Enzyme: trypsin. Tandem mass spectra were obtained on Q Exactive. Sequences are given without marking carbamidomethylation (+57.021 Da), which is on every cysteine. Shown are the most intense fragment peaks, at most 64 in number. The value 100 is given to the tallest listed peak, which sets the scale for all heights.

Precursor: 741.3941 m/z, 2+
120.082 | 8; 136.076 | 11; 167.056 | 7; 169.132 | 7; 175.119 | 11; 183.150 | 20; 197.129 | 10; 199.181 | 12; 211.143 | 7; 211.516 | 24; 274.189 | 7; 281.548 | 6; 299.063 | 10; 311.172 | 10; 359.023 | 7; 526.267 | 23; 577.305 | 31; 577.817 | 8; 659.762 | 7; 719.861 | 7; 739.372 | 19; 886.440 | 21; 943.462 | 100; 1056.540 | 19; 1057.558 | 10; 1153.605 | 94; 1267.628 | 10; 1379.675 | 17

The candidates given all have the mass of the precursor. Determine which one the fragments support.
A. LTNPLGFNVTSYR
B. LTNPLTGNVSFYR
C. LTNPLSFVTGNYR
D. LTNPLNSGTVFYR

A, sequence LTNPLGFNVTSYR. Matched b and y fragment ions: 10 for A, 6 for B, 6 for C and 6 for D.

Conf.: confident, 99%
Matched peaks: imm F = 120.082; imm Y = 136.076; y1 = 175.119; internal PL-CO = 183.150; b2-H2O = 197.129; internal PL = 211.143; b3-H2O = 311.172; y4 = 526.267; y10++ = 577.305; y6 = 739.372; y7 = 886.440; y8 = 943.462; y9 = 1056.540; b10 = 1057.558; y10 = 1153.605; y11 = 1267.628